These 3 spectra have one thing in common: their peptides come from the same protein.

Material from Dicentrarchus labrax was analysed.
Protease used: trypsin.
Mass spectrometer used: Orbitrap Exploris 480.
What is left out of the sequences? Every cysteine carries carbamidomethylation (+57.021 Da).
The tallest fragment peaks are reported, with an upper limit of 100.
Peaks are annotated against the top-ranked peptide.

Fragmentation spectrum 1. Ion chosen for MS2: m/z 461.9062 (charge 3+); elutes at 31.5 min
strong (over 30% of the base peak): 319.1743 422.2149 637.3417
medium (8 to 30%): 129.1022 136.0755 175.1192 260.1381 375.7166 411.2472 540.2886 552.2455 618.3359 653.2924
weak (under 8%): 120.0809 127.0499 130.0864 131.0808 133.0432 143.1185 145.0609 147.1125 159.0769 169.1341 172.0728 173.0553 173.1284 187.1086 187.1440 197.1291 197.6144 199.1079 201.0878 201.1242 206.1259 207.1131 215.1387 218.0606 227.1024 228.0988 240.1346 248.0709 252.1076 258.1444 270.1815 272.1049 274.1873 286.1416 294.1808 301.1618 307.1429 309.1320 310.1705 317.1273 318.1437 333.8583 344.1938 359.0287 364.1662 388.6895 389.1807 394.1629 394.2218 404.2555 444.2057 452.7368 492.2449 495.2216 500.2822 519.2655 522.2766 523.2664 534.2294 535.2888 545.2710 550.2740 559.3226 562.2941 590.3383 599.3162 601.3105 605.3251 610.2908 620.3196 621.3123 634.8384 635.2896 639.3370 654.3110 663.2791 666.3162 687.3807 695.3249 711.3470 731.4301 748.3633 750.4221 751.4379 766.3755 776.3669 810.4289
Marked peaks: y1-H2O+ = 129.1022, y1-NH3+ = 130.0864, immonium C(cam) = 133.0432, y1+ = 147.1125, b2+ = 252.1076, b5++ = 260.1381, b6-NH3++ = 301.1618, y2+ = 307.1429, b3+ = 309.1320, y6-H2O++ = 318.1437, a4+ = 394.2218, b4+ = 422.2149, y4+ = 495.2216, b5+ = 519.2655, y5-H2O+ = 534.2294, y5+ = 552.2455, a6+ = 590.3383, b6-NH3+ = 601.3105, b12-H2O++ = 610.2908, b6+ = 618.3359, y6-H2O+ = 635.2896, y6+ = 653.2924, b7+ = 731.4301, y7-H2O+ = 748.3633, y7+ = 766.3755
Best hit: HNGIPVLTGTSCK (prob. 0.99)

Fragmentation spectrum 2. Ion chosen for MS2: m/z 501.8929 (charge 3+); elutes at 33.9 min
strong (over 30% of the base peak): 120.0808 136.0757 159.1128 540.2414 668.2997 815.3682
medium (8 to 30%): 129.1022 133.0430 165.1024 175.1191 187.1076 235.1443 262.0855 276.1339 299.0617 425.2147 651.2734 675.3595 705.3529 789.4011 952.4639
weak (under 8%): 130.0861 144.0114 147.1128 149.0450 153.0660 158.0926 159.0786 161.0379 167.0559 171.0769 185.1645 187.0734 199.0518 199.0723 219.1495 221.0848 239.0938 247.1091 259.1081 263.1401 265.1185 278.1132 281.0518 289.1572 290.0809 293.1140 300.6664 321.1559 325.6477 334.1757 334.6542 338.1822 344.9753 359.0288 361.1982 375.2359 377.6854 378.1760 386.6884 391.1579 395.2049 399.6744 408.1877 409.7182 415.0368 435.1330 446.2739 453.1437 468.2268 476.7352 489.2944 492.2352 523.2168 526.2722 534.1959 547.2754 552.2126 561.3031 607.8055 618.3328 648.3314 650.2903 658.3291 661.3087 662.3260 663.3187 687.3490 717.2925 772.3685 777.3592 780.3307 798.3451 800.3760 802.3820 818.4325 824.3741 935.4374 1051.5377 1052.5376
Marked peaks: y1-H2O+ = 129.1022, y1-NH3+ = 130.0861, a1+ = 133.0430, immonium Y = 136.0757, y1+ = 147.1128, a2+ = 262.0855, b2+ = 290.0809, y4-H2O++ = 300.6664, y5++ = 338.1822, y6-NH3++ = 386.6884, y6++ = 395.2049, b3-H2O+ = 435.1330, b3+ = 453.1437, y7-NH3++ = 468.2268, y7++ = 476.7352, y3+ = 489.2944, y8++ = 526.2722, b4+ = 552.2126, y9++ = 607.8055, y4+ = 618.3328, y5-NH3+ = 658.3291, y10-H2O++ = 663.3187, y5+ = 675.3595, y6-NH3+ = 772.3685, y6+ = 789.4011, y7-NH3+ = 935.4374, y7+ = 952.4639, y8+ = 1051.5377, y8+ iso1 = 1052.5376
Best hit: CEYVYNGEWRK (prob. 0.99)
Likely co-fragmented peptide: SVFQDSYR (2+, m/z 501.24): y1+ = 175.1191, b2+ = 187.1076, b3+ = 334.1757, y3+ = 425.2147, y4+ = 540.2414, y5+ = 668.2997, y6+ = 815.3682

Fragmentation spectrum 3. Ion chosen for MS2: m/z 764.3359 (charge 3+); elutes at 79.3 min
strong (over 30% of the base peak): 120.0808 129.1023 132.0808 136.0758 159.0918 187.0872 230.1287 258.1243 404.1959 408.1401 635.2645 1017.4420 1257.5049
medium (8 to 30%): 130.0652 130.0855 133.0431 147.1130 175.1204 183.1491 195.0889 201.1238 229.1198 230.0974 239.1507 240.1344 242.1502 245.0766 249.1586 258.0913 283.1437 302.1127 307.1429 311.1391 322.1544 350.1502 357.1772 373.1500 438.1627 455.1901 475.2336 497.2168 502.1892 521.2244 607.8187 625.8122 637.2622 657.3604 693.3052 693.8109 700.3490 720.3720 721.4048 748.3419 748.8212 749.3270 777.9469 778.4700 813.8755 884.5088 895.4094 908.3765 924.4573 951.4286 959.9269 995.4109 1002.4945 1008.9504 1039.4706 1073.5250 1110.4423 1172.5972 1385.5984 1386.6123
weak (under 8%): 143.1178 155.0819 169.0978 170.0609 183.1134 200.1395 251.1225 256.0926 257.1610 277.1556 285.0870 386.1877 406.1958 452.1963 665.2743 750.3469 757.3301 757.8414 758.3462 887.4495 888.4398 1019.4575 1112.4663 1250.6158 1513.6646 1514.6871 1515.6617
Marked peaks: immonium F = 120.0808, y1-H2O+ = 129.1023, y1-NH3+ = 130.0855, immonium C(cam) = 133.0431, immonium Y = 136.0758, y1+ = 147.1130, immonium W = 159.0918, int AP = 169.0978, int PC-CO = 230.0974, a2+ = 230.1287, int LQ = 242.1502, int DE = 245.0766, int YL-CO = 249.1586, int QK = 257.1610, int PC = 258.0913, b2+ = 258.1243, int YL = 277.1556, int WD = 302.1127, y2+ = 307.1429, b3+ = 373.1500, y3-H2O+ = 386.1877, y3+ = 404.1959, int EYL = 406.1958, int DEY = 408.1401, y4+ = 475.2336, b4+ = 502.1892, int DEYL = 521.2244, y5+ = 635.2645, y11++ = 693.3052, y11++ iso1 = 693.8109, y6+ = 748.3419, y12-NH3++ = 748.8212, y12-NH3++ iso1 = 749.3270, y12++ = 757.3301, y13++ = 813.8755, y14++ = 895.4094, y7+ = 908.3765, y15++ = 959.9269, y8+ = 995.4109, y16++ = 1017.4420, y9+ = 1110.4423, y10+ = 1257.5049, y11+ = 1385.5984, y11+ iso1 = 1386.6123, y12+ = 1513.6646
Best hit: AWDEYLQKFDSCICAPCK (prob. 0.99)
Likely co-fragmented peptide: DLQVADEFLDHVK (2+, m/z 764.89): b2+ = 229.1198, b3+ = 357.1772, y8+ = 1002.4945, y9+ = 1073.5250, y10+ = 1172.5972

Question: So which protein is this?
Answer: MACPF domain-containing protein (A0A8C4EN75).

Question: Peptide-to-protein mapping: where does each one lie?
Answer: CEYVYNGEWRK (140-150), AWDEYLQKFDSCICAPCK (446-463), HNGIPVLTGTSCK (464-476).

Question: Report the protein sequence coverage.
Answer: Residue count: 42 covered of 544 total (8%).